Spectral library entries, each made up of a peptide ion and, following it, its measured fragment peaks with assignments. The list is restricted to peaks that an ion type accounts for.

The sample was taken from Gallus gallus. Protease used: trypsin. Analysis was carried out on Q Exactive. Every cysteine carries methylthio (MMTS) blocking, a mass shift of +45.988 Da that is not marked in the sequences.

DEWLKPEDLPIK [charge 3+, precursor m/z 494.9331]
102.06 19 immonium E
129.10 100 y1-H2O
147.11 26 y1
159.09 56 immonium W
217.08 58 a2
245.07 17 b2
260.20 4 y2
339.24 3 y3-H2O
342.13 11 PED internal
357.25 38 y3
406.23 11 y7++
455.21 12 PEDL internal
461.76 4 y8-NH3++
811.46 60 y7
939.55 9 y8
Confidence: very high, 99%

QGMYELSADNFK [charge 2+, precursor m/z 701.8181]
101.07 12 a1
102.06 4 immonium E
104.05 22 immonium M
120.08 17 immonium F
130.09 7 y1-NH3
136.08 100 immonium Y
168.08 16 b2-H2O
186.09 27 b2
230.08 5 DN internal
294.18 13 y2
300.10 14 b3-NH3
317.13 23 b3
388.15 3 SADN internal
391.20 4 y3-NH3
408.22 17 y3
463.16 7 b4-NH3
506.22 5 y4-NH3
523.25 10 y4
591.22 7 b5-H2O
594.29 13 y5
681.32 34 y6
692.81 21 p-H2O++
794.40 35 y7
905.43 8 y8-H2O
923.44 23 y8
977.40 8 b9-H2O
1086.51 20 y9
1091.44 8 b10-H2O
1217.54 6 y10
1274.57 6 y11
Confidence: very high, 99%

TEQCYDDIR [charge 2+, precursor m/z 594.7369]
101.07 26 immonium Q
136.08 27 immonium Y
175.12 27 y1
213.09 7 b2-H2O
271.17 4 y2-NH3
288.20 100 y2
341.14 5 b3-H2O
394.13 3 YDD internal
403.23 18 y3
470.69 8 y7-H2O++
518.26 19 y4
681.32 28 y5
830.32 44 y6
941.35 19 y7-NH3
958.37 22 y7
Confidence: very high, 99%

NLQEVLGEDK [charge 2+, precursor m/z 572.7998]
101.07 41 immonium Q
102.06 13 immonium E
130.08 24 y1-NH3
147.11 51 y1
200.14 100 a2
228.13 25 b2
262.14 25 y2
302.10 8 GED internal
415.18 8 LGED internal
448.21 38 y4
467.23 14 b4-H2O
561.29 38 y5
660.36 21 y6
771.38 9 y7-H2O
789.40 34 y7
900.43 33 y8-NH3
917.46 24 y8
1030.53 9 y9
Confidence: high, 90%

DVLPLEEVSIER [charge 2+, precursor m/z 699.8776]
102.05 2 immonium E
112.09 1 immonium R-NH3
175.12 15 y1
183.15 50 LP-CO internal
187.11 52 a2
211.14 30 LP internal
215.10 58 b2
287.13 2 y2-NH3
304.16 2 y2
328.19 4 b3
340.18 8 PLE internal
417.25 3 y3
425.24 2 b4
469.23 7 PLEE internal
504.28 14 y4
527.29 3 y9-H2O++
536.29 42 y9++
568.30 4 PLEEV internal
592.83 6 y10++
603.35 13 y5
732.39 22 y6
843.42 4 y7-H2O
861.43 47 y7
974.52 26 y8
1053.56 3 y9-H2O
1071.57 100 y9
1184.65 5 y10
Confidence: very high, 99%